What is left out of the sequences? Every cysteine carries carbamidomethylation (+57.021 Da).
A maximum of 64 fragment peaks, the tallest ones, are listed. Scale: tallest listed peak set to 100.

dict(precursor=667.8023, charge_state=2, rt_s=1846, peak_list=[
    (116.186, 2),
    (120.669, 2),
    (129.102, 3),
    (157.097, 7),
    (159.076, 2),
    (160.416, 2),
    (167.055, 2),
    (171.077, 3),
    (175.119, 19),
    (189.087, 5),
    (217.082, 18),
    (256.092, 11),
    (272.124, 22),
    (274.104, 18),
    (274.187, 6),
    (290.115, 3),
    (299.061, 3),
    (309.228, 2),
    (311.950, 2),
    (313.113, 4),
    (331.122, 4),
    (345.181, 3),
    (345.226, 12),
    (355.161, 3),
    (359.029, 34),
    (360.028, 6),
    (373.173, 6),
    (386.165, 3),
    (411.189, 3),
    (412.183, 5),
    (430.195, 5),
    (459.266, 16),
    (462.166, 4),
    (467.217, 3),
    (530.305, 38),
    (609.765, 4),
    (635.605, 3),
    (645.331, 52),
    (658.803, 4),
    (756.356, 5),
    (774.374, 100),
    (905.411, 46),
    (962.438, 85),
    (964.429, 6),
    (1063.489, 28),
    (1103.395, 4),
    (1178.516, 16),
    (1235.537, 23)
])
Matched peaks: 175.119 is y1 | 274.187 is y2 | 345.226 is y3 | 459.266 is y4 | 530.305 is y5 | 645.331 is y6 | 774.374 is y7 | 905.411 is y8 | 962.438 is y9 | 1063.489 is y10 | 1178.516 is y11 | 1235.537 is y12 | 157.097 is b2 | 272.124 is b3 | 373.173 is b4 | 430.195 is b5 | 756.356 is y7-H2O | 609.765 is y12-NH3^2 | 355.161 is b4-H2O | 412.183 is b5-H2O | 129.102 is a2 | 658.803 is p-H2O^2 | 159.076 is int. TG | 189.087 is int. DT-CO | 217.082 is int. DT | 256.092 is int. GDT-H2O | 274.104 is int. GDT | 290.115 is int. TGM | 331.122 is int. GDTG
Best match: VGDTGMEDANAVR [secure, 99%]
Protein: Sialic acid-binding Ig-like lectin 12 (SIGLEC12, Q96PQ1)
Residues: 516-528
Order not fixed by the main ion series: none

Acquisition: The sample derives from Homo sapiens. Acquired with HCD fragmentation.